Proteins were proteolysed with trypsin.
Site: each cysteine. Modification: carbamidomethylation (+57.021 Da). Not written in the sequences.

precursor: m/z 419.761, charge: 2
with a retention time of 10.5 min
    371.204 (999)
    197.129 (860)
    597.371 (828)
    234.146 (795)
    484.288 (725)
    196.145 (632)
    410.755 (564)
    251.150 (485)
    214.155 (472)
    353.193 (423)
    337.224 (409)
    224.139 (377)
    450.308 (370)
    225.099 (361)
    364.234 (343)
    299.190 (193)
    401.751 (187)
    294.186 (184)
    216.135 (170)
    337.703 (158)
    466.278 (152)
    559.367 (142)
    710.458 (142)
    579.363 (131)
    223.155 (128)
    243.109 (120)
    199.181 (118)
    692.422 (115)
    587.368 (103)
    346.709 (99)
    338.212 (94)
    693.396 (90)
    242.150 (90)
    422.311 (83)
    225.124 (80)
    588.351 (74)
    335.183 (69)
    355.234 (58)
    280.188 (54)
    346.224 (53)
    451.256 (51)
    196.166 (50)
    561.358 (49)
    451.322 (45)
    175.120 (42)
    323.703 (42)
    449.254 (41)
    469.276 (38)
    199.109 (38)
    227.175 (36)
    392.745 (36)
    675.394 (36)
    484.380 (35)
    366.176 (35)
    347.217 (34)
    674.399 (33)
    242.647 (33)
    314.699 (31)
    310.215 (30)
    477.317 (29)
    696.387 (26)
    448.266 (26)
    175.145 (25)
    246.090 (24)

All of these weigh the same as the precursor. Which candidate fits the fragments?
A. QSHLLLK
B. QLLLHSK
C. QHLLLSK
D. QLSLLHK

B, sequence QLLLHSK.

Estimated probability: 99%
Peak assignments: 199.18 (internal LL-CO); 214.16 (a2+); 216.14 (y2-H2O+); 223.16 (internal LH-CO); 224.14 (b2-H2O+); 225.10 (internal HS); 225.12 (b2-NH3+); 227.18 (internal LL); 234.15 (y2+); 242.15 (b2+); 242.65 (y4++); 251.15 (internal LH); 294.19 (b5-H2O++); 299.19 (y5++); 337.22 (b3-H2O+); 337.70 (b6-H2O++); 338.21 (b3-NH3+); 346.71 (b6++); 347.22 (y6-NH3++); 353.19 (y3-H2O+); 355.23 (b3+); 364.23 (internal LLH); 371.20 (y3+); 410.76 (parent-H2O++); 450.31 (b4-H2O+); 466.28 (y4-H2O+); 477.32 (internal LLLH); 484.29 (y4+); 579.36 (y5-H2O+); 587.37 (b5-H2O+); 588.35 (b5-NH3+); 597.37 (y5+); 674.40 (b6-H2O+); 710.46 (y6+)